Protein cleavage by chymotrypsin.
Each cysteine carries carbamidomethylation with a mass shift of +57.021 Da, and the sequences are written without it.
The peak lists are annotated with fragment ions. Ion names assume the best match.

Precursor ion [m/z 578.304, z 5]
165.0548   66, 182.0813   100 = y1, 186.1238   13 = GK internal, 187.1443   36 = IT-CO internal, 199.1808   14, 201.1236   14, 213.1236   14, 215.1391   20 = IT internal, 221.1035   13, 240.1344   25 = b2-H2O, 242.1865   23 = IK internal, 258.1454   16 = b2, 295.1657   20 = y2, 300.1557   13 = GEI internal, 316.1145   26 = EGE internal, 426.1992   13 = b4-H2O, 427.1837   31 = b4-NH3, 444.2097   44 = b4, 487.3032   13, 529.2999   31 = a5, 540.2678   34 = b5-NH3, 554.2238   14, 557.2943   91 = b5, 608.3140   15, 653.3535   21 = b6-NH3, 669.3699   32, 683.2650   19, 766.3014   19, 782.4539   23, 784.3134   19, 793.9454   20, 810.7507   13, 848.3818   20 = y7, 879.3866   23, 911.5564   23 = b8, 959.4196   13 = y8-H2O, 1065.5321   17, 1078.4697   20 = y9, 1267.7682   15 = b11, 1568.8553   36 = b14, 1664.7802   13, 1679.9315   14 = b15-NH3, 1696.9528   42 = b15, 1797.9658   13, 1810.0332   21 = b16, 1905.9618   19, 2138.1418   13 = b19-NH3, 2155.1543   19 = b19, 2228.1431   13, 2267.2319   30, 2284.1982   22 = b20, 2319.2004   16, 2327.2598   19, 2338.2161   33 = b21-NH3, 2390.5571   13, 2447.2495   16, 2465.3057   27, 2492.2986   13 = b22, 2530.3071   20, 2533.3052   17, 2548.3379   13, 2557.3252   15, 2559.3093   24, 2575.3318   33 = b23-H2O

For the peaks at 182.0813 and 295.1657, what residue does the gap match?
Between the peaks lies a gap of 113.0844, matching leucine or isoleucine (L/I), for which the residue mass is 113.0841.

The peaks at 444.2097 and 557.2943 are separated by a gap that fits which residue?
Gap of 113.0846 observed, consistent with residue mass 113.0841 for leucine or isoleucine (L/I).

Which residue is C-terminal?
Tyrosine, symbol Y.

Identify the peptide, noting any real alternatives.
KEGEIIIKKEVEDGKITEDEAHTLY - 99%

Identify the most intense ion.
That peak, m/z 182.0813, is y1: the last residue (Y), charge 1+.

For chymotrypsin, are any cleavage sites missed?
Count: 1. Location: after L24.

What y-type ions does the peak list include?
y1, y2, y7 and y9.

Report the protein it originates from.
CCHC-type domain-containing protein (CELE_F07E5.5, P91223), residues 133 to 157.